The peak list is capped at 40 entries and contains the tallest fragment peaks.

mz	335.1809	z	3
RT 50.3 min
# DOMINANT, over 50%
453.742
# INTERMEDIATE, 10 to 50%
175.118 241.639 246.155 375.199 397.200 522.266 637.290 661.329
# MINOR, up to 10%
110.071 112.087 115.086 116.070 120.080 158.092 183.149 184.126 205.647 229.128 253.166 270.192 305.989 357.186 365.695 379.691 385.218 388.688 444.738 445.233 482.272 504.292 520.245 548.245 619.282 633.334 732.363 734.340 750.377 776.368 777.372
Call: PIRDFEAR (near certain, 99%)
Modified residues: none
Precursor error: -3.8 ppm
Bond coverage: 7 of 7
Residues whose order the peaks leave open: none
Fragment matches: immonium R-NH3 (112.09), immonium F (120.08), y1-NH3 (158.09), y1 (175.12), a2 (183.15), b3²⁺ (184.13), y2-NH3 (229.13), b4²⁺ (241.64), y2 (246.16), int(IR) (270.19), y3-H2O (357.19), y3 (375.20), b6²⁺ (379.69), int(IRD) (385.22), y6-NH3²⁺ (388.69), y6²⁺ (397.20), y7-H2O²⁺ (444.74), y7-NH3²⁺ (445.23), y7²⁺ (453.74), b4 (482.27), y4 (522.27), int(RDFE) (548.25), y5-H2O (619.28), y5 (637.29), y6-NH3 (776.37)

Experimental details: Organism(s): Homo sapiens. Fragmentation method: HCD.